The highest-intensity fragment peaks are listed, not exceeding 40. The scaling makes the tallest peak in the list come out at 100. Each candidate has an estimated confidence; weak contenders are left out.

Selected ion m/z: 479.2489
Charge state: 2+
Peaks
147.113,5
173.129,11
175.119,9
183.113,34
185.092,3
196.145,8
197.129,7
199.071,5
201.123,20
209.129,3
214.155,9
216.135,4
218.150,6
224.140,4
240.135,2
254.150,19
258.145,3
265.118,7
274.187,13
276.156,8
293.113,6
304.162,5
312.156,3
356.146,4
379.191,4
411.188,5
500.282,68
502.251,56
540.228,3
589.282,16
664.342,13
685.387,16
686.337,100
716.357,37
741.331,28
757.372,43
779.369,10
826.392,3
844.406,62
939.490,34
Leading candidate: ISAPSPEEK
How sure: 0.99
Modified residues: none; Elemental formula: C41H68N10O16; Monoisotopic mass: 956.4815 Da; Precursor mass error: +1.8 ppm; Bonds covered: 7 of 8; Neutral mass: 956.483 Da
Peak assignments:
mz,ion
686.34,y6
844.41,y8
502.25,y4
757.37,y7
183.11,b2-H2O
201.12,b2
254.15,b3-H2O
589.28,y5
173.13,a2
276.16,y2
411.19,internal-PSPE
147.11,y1
356.15,internal-PEE
379.19,y7++
540.23,internal-PSPEE
185.09,internal-PS
826.39,y8-H2O
258.15,y2-H2O

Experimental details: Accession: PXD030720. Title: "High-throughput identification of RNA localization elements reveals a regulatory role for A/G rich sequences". This one is from Mus musculus. Desthiobiotinylated in vitro transcribed RNA probes on streptavidin beads incubated with differentiated CAD or N2a cell lysate; eluates TCA-precipitated, microwave-assisted trypsin digestion; nanoAcquity UPLC with Q Exactive, HCD; MaxQuant label-free. Conditions of this sample: material: RNA pull-down eluate from differentiated neuronal cell lysate; extract: desthiobiotinylated RNA affinity purification. Protease for the digest: trypsin. Data acquired on Q Exactive HF. Multiply charged fragments may be listed at their singly charged m/z, since the data were charge-deconvoluted.